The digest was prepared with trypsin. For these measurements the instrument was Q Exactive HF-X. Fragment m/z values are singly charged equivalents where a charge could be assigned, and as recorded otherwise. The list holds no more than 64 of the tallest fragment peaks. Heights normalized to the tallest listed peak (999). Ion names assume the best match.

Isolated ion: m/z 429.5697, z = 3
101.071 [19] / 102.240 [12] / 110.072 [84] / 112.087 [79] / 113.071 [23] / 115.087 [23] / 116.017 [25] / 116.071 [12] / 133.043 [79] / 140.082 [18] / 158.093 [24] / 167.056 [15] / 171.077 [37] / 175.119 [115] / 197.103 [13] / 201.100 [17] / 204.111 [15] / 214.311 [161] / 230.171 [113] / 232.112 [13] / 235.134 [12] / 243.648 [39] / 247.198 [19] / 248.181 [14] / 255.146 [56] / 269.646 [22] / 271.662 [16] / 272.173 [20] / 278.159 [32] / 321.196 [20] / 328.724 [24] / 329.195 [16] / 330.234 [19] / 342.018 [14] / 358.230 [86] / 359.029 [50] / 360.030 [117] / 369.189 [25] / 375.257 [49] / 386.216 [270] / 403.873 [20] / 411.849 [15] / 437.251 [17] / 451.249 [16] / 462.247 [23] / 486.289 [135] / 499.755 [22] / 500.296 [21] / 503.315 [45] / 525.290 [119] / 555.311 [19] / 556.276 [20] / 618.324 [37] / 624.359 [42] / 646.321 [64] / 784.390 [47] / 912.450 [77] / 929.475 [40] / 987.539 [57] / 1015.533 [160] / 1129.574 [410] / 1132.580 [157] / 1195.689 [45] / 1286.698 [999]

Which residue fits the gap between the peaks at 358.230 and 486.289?
The peaks are 128.059 apart, matching glutamine (Q) with residue mass 128.059.

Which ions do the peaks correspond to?
175.119: y1 +R
272.173: y2 +P
329.195: y3 +G
386.216: y4 +G
271.662: y5++ +R
321.196: y6++ +V
929.475: y8 +QC[Carbamidomethyl]
358.230: b1 +[TMT6plex]-Q
486.289: b2 +Q
646.321: b3 +C[Carbamidomethyl]
451.249: b5++ +VR
1015.533: b7 +GG
158.093: y1-NH3
255.146: y2-NH3
369.189: y4-NH3
525.290: y5-NH3
624.359: y6-NH3
784.390: y7-NH3
912.450: y8-NH3
499.755: b7-NH3++
330.234: a1
618.324: a3
987.539: a7
1286.698: prec
101.071: Imm-Q
112.087: Imm-R-NH3
133.043: Imm-C(cam)
230.171: intact tag

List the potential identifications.
[TMT6plex]-QQC[Carbamidomethyl]VRGGPR [99%]